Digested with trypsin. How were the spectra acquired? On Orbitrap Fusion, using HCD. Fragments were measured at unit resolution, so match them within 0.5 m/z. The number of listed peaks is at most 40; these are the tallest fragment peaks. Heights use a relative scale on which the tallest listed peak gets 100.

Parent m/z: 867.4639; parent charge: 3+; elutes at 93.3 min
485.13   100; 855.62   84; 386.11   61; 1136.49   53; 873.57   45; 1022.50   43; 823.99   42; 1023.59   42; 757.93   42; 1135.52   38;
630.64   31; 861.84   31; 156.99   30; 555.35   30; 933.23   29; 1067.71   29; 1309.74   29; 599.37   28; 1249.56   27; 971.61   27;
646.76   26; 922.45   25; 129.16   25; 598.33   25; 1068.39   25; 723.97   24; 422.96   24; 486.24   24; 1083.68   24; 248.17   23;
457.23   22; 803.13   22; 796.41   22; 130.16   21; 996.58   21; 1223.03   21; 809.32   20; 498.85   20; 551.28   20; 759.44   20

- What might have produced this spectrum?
  TLDHGLVMELAEHAEVPVINALTK [confident, 99%]

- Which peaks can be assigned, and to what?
  129.16 y1-18
248.17 y2
498.85 b9^2
555.35 b10^2
646.76 y12^2 or b12-18^2
723.97 b13^2 or b20^3
757.93 y21^3
759.44 b14^2
796.41 y22^3
803.13 y15^2
823.99 b15^2
855.62 y8
861.84 parent-18^3
873.57 b16^2
922.45 b17^2
933.23 y17^2
971.61 b18^2
996.58 b9
1067.71 y20^2
1083.68 y10
1136.49 y21^2
1309.74 b12

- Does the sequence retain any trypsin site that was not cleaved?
  None present.

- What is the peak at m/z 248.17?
  The identity of the m/z 248.17 peak is y2: the last 2 residues (TK), charge 1+.